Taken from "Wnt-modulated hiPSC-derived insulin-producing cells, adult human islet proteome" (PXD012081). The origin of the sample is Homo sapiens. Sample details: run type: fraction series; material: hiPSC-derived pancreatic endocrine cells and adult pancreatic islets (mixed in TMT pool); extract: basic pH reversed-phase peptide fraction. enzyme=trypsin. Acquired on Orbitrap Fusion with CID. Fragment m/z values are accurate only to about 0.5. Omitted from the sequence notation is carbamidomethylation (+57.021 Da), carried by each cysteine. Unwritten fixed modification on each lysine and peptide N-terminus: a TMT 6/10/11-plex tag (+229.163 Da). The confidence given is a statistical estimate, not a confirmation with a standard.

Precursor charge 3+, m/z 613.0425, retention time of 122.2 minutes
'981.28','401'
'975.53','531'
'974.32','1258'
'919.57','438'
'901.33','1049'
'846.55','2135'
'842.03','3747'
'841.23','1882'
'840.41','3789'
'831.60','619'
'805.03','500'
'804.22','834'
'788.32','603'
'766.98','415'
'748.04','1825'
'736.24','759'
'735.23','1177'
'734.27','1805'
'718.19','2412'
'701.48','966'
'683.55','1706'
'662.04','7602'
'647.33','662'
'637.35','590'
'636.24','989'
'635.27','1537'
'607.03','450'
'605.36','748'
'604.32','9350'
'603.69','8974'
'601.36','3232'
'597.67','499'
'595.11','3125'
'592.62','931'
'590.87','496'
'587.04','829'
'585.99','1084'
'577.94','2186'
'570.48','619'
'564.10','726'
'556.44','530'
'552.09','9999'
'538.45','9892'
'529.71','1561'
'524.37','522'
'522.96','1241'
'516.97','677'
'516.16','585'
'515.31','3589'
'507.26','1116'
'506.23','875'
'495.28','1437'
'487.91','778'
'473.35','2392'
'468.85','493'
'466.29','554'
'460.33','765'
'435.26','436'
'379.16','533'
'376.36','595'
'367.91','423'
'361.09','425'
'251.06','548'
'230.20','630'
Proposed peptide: LGDSWLPRPIPK
Confidence: 0.90
Formula: C81[13C]8H143N19[15N]2O20; Backbone bonds with an ion: 7 of 11; Precursor neutral mass: 1836.106 Da
Marked peaks: 376.36 -> y_1, 468.85 -> y_6(2+), 473.35 -> y_2, 515.31 -> b_3, 516.16 -> b_3+i, 577.94 -> b_8(2+), 662.04 -> y_9(2+), 683.55 -> y_4, 748.04 -> y_11(2+), 788.32 -> b_5, 901.33 -> b_6